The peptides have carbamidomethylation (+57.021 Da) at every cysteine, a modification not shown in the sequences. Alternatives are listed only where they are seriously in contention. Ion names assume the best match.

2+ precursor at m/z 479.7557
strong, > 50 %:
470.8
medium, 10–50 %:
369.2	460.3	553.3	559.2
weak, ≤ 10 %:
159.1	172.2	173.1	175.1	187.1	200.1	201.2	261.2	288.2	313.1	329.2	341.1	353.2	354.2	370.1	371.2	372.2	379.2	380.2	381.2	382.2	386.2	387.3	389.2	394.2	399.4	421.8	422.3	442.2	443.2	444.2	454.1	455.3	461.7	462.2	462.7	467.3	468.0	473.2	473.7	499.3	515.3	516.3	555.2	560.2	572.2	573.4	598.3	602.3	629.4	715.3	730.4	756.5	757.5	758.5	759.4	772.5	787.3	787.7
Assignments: 261.2 y2 +NK | 389.2 y3 +Q | 460.3 y4 +A | 573.4 y5 +L | 759.4 y6 +W | 200.1 b2 +QA | 442.2 y4-H2O | 443.2 y4-NH3 | 369.2 b3-NH3 | 553.3 b5-NH3 | 470.8 precursor-H2O^2 | 159.1 imm(W) | 370.1 b3-NH3+i | 444.2 y4-NH3+i
Proposed peptide: QAWLAQNK (prob. 0.98)
PTMs: none
Elemental formula: C43H67N13O12
Theoretical neutral mass: 957.5032 Da
Precursor mass error: -6.6 ppm
Explained intensity: 60%
Bond coverage: 5 of 7
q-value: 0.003
Organism: Prymnesium parvum
Neutral mass: 957.497 Da

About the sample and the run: The sample originates from Prymnesium parvum. The proteins had been digested by trypsin. Instrument: Orbitrap Fusion; fragmentation: CID. Fragment tolerance: 0.5 m/z.